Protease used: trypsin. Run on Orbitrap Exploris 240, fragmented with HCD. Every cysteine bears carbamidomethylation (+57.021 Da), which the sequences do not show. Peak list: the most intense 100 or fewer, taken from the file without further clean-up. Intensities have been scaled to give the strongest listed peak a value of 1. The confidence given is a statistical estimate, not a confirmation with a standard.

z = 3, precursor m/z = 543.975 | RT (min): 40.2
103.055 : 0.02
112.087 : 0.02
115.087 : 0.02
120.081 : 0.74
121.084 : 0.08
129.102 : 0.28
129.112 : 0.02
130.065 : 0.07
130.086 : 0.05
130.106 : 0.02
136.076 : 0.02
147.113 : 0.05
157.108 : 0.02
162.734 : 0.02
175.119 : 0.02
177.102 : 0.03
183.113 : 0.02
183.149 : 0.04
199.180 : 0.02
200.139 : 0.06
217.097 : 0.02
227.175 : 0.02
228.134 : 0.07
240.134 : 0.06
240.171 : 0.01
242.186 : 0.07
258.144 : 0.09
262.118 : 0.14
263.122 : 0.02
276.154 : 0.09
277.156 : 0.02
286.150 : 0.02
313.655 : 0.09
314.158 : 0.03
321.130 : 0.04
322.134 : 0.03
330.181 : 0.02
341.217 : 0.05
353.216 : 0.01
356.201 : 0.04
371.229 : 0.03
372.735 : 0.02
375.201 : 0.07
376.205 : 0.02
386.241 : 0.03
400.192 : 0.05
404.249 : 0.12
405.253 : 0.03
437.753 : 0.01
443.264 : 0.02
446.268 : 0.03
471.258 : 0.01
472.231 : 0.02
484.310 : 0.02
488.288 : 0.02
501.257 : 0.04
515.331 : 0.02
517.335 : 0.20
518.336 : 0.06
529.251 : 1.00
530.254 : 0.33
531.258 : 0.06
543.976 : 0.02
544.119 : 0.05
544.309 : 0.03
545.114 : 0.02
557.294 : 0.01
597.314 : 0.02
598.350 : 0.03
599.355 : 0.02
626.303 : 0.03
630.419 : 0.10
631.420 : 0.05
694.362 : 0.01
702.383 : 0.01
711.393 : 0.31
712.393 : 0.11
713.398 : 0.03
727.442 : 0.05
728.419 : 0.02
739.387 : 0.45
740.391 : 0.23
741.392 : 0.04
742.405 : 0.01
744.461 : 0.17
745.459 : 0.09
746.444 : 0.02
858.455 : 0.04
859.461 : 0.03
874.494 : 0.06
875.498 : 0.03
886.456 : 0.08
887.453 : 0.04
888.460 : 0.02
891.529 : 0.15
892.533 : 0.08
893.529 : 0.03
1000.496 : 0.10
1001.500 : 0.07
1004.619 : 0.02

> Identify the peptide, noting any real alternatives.
REWGPIFNILKEK
ID confidence: 0.99
Other possibilities: n/a

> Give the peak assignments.
- b4, 529.251
- imm. F, 120.081
- b6, 739.387
- b4 isotope, 530.254
- a6, 711.393
- y1-H2O, 129.102
- b6 isotope, 740.391
- y4, 517.335
- y6, 744.461
- y7, 891.529
- internal-FN, 262.118
- y3, 404.249
- a6 isotope, 712.393
- y5, 630.419
- b8, 1000.496
- b5(2+), 313.655
- y2, 276.154
- y2-H2O, 258.144
- y6 isotope, 745.459
- b7, 886.456
- y7 isotope, 892.533
- imm. F isotope, 121.084
- internal-IFN, 375.201
- internal-NI, 228.134
- internal-LK, 242.186
- b8 isotope, 1001.500
- b4 2nd isotope, 531.258
- y7-NH3, 874.494
- y4 isotope, 518.336
- internal-NI-CO, 200.139
- y1-NH3, 130.086
- internal-NIL, 341.217
- y5 isotope, 631.420
- y1, 147.113
- b6 2nd isotope, 741.392
- a4, 501.257
- a7, 858.455
- b7 isotope, 887.453
- b5, 626.303
- y7 2nd isotope, 893.529
- b5(2+) isotope, 314.158
- a6 2nd isotope, 713.398
- a7 isotope, 859.461
- y7-NH3 isotope, 875.498
- prec(3+) isotope, 544.309
- internal-LKE, 371.229
- y7(2+), 446.268
- y3-H2O, 386.241
- y3 isotope, 405.253
- internal-ILKE, 484.310
- b3, 472.231
- internal-IL-CO, 199.180
- a1, 129.112
- prec(3+), 543.976
- y8, 1004.619
- b2, 286.150
- internal-IFN isotope, 376.205
- internal-FN isotope, 263.122
- y6(2+), 372.735
- b7 2nd isotope, 888.460
- internal-IFNI, 488.288
- y2 isotope, 277.156
- internal-IL, 227.175
- imm. R-NH3, 112.087
- internal-LKE-H2O, 353.216
- y7-NH3(2+), 437.753
- b12(2+), 742.405
- b9(2+), 557.294

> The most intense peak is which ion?
m/z 529.251 is b4: the first 4 residues (REWG), charge 1+.